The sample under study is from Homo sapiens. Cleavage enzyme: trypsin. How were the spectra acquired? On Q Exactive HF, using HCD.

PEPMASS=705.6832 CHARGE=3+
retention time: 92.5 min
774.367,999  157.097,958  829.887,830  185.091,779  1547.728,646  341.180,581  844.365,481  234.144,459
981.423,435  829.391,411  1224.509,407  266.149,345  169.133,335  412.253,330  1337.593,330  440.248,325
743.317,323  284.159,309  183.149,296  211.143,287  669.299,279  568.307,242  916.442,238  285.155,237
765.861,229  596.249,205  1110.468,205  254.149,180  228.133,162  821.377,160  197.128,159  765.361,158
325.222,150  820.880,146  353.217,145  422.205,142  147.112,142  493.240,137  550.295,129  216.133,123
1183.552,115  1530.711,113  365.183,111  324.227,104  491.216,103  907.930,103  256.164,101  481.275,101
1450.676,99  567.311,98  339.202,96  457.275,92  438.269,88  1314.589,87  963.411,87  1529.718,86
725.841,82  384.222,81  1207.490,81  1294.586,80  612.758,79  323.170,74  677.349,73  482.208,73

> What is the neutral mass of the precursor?
Evaluating 3 × (m/z − 1.00728) gives 2114.028 Da.

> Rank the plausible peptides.
SPVGVQPILNEHTFCAGMSK
Chance of being right: 0.99

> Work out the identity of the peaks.
- 147.112: y1
- 234.144: y2
- 365.183: y3
- 422.205: y4
- 493.240: y5
- 596.249: y6
- 743.317: y7
- 844.365: y8
- 981.423: y9
- 491.216: y9(2+)
- 1110.468: y10
- 1224.509: y11
- 612.758: y11(2+)
- 1337.593: y12
- 669.299: y12(2+)
- 1450.676: y13
- 725.841: y13(2+)
- 1547.728: y14
- 774.367: y14(2+)
- 916.442: y17(2+)
- 185.091: b2
- 284.159: b3
- 341.180: b4
- 440.248: b5
- 568.307: b6
- 216.133: y2-18
- 963.411: y9-18
- 482.208: y9-18(2+)
- 1207.490: y11-17
- 1529.718: y14-18
- 1530.711: y14-17
- 765.361: y14-18(2+)
- 765.861: y14-17(2+)
- 829.391: y15-18(2+)
- 829.887: y15-17(2+)
- 907.930: y17-17(2+)
- 266.149: b3-18
- 323.170: b4-18
- 550.295: b6-18
- 157.097: a2
- 256.164: a3
- 412.253: a5
- 169.133: int PV-28
- 183.149: int PI-28
- 197.128: int PV
- 211.143: int PI
- 228.133: int VQ
- 254.149: int PVG
- 285.155: int GVQ
- 324.227: int PIL
- 339.202: int QPI
- 353.217: int PVGV
- 384.222: int VGVQ
- 438.269: int VQPI
- 481.275: int PVGVQ
- 567.311: int PILNE

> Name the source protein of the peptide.
Haptoglobin (HP, P00738), residues 326 to 345.

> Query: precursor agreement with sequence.
The error is -0.5 ppm, given a calculated m/z of 705.6836.

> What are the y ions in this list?
y1, y2, y3, y4, y5, y6, y7, y8, y9, y10, y11, y12, y13, y14 and y17.